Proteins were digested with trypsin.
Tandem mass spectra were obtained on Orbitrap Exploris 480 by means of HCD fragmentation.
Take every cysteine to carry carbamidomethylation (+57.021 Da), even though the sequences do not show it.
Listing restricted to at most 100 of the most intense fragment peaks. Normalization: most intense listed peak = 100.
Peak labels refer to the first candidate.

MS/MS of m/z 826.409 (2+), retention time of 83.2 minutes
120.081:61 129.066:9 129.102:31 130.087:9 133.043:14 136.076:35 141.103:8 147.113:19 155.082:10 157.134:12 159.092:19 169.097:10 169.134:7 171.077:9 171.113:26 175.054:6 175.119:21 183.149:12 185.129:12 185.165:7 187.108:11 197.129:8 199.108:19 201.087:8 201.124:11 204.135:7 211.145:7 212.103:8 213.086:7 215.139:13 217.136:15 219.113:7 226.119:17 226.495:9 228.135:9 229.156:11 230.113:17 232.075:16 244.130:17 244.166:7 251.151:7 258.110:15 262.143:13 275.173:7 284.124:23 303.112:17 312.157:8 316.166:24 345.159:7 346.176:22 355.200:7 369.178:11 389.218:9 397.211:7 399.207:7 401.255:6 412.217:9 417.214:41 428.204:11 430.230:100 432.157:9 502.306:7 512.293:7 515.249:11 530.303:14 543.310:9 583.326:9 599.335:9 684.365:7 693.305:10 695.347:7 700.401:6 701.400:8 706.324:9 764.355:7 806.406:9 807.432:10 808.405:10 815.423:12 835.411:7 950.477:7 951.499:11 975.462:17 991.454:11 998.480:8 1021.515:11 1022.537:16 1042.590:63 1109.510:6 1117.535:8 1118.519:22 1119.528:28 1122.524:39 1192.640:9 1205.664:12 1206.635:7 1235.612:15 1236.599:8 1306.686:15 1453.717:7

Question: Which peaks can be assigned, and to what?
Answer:
y1	147.113
y2	262.143
y4	430.230
y5	543.310
y8	815.423
y9	975.462
y10	1122.524
y11	1235.612
y13	1453.717
b2	199.108
b3	346.176
b4	417.214
b5	530.303
b10	1109.510
y1-H2O	129.102
y1-NH3	130.087
y2-H2O	244.130
y4-H2O	412.217
b4-H2O	399.207
b5-H2O	512.293
a2	171.113
a4	389.218
a5	502.306
int. PAD	284.124
int. PFA	316.166
int. IPAD	397.211
Imm-F	120.081
Imm-C(cam)	133.043

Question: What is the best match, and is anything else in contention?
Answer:
#1 TPFAIFCSGQIPADK (0.99)

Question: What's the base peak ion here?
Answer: mz=430.230; ion=y4; description=the last 4 residues (PADK), charge 1+

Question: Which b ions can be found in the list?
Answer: b2, b3, b4, b5 and b10.